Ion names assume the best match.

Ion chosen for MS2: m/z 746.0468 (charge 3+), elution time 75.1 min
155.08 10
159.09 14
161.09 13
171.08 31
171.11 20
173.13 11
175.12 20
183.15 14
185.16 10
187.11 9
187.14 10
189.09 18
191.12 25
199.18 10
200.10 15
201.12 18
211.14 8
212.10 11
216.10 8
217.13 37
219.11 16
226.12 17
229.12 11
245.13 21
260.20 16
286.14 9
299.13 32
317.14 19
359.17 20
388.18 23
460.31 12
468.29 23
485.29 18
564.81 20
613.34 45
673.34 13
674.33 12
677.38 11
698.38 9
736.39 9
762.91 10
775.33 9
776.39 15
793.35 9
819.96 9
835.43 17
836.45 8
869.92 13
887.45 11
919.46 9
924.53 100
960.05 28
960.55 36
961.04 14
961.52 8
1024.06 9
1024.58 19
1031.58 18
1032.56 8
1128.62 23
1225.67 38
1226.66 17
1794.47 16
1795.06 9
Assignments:
  698.38 y5
  835.43 y6 +H
  1031.58 y8 +PV
  1128.62 y9 +P
  564.81 y9^2+
  1225.67 y10 +P
  613.34 y10^2+
  887.45 y15^2+
  673.34 y17^3+ +PF
  219.11 b2 +FA
  191.12 a2
Best hit: FAPFNSVM[Oxidation]TPPPVHYLQFK (90%)
Modifications: oxidation on M8; Intensity explained: 21%; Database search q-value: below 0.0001; Source protein: N-alpha-acetyltransferase 35, NatC auxiliary subunit (NAA35, Q5VZE5); Residues: 620-638; Protein's organism: Homo sapiens; Observed mass: 2235.119 Da; Order taken from the database: F1-A2, P3-F4, N5-T9, P12-V13, Y15-K19

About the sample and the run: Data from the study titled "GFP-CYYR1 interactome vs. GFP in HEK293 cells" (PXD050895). Species sampled: Homo sapiens. Sample details: strain: HEK293; material: cell lysate; extract: GFP-Trap affinity pull-down. The digesting enzyme was trypsin. Instrument = Q Exactive HF-X; fragmentation = HCD.